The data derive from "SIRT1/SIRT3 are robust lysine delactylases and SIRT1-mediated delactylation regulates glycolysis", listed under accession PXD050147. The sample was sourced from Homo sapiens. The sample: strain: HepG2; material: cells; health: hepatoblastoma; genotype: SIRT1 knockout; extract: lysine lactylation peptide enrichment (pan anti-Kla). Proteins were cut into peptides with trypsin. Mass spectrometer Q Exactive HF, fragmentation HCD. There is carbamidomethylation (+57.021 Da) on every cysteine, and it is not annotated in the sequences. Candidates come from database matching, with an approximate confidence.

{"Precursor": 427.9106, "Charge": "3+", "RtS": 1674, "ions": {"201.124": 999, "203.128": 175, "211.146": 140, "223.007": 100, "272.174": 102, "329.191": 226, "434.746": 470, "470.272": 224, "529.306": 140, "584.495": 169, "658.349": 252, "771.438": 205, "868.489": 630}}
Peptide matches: {"DIGKPIEK[Lactyl]GPR": "75%"}
Observed mass: 1280.710 Da
Fragment annotation: a2 at 201.124, y7 at 868.489, y7++ at 434.746, y5 at 658.349, y3 at 329.191, y6 at 771.438, y4 at 529.306, y2 at 272.174